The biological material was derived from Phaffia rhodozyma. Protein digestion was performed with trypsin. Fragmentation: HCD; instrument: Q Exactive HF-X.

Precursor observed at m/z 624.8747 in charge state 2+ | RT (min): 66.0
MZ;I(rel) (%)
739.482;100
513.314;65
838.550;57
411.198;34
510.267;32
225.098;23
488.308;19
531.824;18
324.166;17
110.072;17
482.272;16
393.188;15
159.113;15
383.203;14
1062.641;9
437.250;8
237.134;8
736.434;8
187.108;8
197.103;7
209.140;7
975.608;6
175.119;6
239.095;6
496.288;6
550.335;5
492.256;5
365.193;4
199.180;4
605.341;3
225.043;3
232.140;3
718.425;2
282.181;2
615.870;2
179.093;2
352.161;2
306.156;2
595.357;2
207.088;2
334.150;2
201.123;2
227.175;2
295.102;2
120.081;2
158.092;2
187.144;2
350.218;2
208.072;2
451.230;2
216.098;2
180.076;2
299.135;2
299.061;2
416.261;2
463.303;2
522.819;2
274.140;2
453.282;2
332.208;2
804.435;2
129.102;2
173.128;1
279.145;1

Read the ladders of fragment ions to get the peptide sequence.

The 2+ precursor at m/z 624.8747 corresponds to a neutral mass of 1247.735 Da.

y ladder, read from the C-terminal end, beginning with water plus a proton (19.018):
y1 175.119: +156.101 = R
y2 232.140: +57.021 = G
y4 416.261: +184.121 = a gap (could be A + L/I, in either order)
y5 513.314: +97.053 = P
y7 739.482: +226.168 = possibly L/I + L/I
y8 838.550: +99.068 = V
y9 975.608: +137.058 = H
y10 1062.641: +87.033 = S
Going from the last y ion to the whole peptide (MH+): 186.10 = a gap (could be S + V, in either order)

b ladder as read from the N-terminus, with a proton (1.007) as the base:
b2 187.108: +186.101 = a gap (could be S + V, in either order)
b3 274.140: +87.032 = S
b4 411.198: +137.058 = H
b5 510.267: +99.069 = V
b7 736.434: +226.167 = possibly L/I + L/I

Partial sequence: (186.101 Da)SHV(226.167 Da)P(184.121 Da)GR.

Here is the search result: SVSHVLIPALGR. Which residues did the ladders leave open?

186.101: SV, 186.100 by calculation
226.167: LI, 226.168 by calculation
184.121: AL, 184.121 by calculation
Peptide mass: 1247.735 Da (calculated).

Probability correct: 0.99
Matched peaks: 175.119 -> y1+ +R, 232.140 -> y2+ +G, 416.261 -> y4+ +AL, 513.314 -> y5+ +P, 739.482 -> y7+ +LI, 838.550 -> y8+ +V, 975.608 -> y9+ +H, 488.308 -> y9++, 1062.641 -> y10+ +S, 531.824 -> y10++, 187.108 -> b2+ +SV, 274.140 -> b3+ +S, 411.198 -> b4+ +H, 510.267 -> b5+ +V, 736.434 -> b7+ +LI, 158.092 -> y1-NH3+, 496.288 -> y5-NH3+, 522.819 -> y10-H2O++, 393.188 -> b4-H2O+, 492.256 -> b5-H2O+, 605.341 -> b6-H2O+, 718.425 -> b7-H2O+, 159.113 -> a2+, 383.203 -> a4+, 482.272 -> a5+, 615.870 -> precursor-H2O++, 197.103 -> internal SH-CO, 199.180 -> internal LI-CO, 207.088 -> internal SH-H2O, 209.140 -> internal HV-CO, 225.098 -> internal SH, 227.175 -> internal LI, 237.134 -> internal HV, 282.181 -> internal IPA, 306.156 -> internal VSH-H2O, 324.166 -> internal VSH, 350.218 -> internal HVL, 437.250 -> internal SHVL, 463.303 -> internal HVLI, 110.072 -> imm. H